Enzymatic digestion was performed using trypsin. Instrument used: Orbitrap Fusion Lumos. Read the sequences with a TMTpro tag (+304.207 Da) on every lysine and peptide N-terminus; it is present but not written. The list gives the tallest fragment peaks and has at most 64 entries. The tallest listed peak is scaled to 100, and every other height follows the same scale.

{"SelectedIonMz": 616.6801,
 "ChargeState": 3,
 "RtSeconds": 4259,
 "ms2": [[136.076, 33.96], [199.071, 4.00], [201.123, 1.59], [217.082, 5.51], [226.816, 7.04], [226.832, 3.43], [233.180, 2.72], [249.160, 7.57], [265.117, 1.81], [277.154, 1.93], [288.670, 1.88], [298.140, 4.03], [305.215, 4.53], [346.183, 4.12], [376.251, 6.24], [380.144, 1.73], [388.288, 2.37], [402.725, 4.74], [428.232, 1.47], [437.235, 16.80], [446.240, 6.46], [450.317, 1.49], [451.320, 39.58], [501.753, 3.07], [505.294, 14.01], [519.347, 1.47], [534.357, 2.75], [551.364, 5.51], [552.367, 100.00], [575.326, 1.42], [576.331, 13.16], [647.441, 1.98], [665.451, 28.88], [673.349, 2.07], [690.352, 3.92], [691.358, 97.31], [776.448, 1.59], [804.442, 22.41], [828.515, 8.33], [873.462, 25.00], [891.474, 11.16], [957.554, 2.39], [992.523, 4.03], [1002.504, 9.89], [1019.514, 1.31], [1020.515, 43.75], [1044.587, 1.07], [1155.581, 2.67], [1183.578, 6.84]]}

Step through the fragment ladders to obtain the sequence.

With a charge of 3+, the precursor at m/z 616.6801 amounts to 1847.018 Da as a neutral molecule.

y ions: C-terminus first, starting mass water plus a proton (19.018):
y1 451.320: +432.302 = K(+304.21)
y2 552.367: +101.047 = T
y3 665.451: +113.084 = L/I
y4 828.515: +163.064 = Y
y5 957.554: +129.039 = E
y6 1044.587: +87.033 = S
Step from the final y ion to the whole peptide (MH+): 803.44 = an unresolved gap

In the b series, reading runs from the N-terminus and begins at a proton (1.007):
b1 376.251: +375.244 = A with the terminal +304.21
b2 505.294: +129.043 = E
b3 576.331: +71.037 = A
b4 691.358: +115.027 = D
b5 804.442: +113.084 = L/I
b6 891.474: +87.032 = S
b7 1020.515: +129.041 = E
b8 1183.578: +163.063 = Y
Taking water and the last b ion from MH+ leaves 646.44 = an unresolved gap

Peptide match AEADISEYITK; calc. mass 1847.017 Da. Caveat: nothing in these steps tells L from I.

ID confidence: firm, 99%
Matched peaks: 451.32: y1, 552.37: y2, 665.45: y3, 828.52: y4, 957.55: y5, 1044.59: y6, 376.25: b1, 505.29: b2, 576.33: b3, 691.36: b4, 804.44: b5, 891.47: b6, 1020.52: b7, 1183.58: b8, 534.36: y2-H2O, 647.44: y3-H2O, 673.35: b4-H2O, 873.46: b6-H2O, 1002.50: b7-H2O, 776.45: a5, 992.52: a7, 1155.58: a8, 199.07: internal SE-H2O, 201.12: internal IS, 217.08: internal SE, 249.16: internal YI-CO, 277.15: internal YI, 380.14: internal SEY, 136.08: immonium Y, 305.22: cleaved tag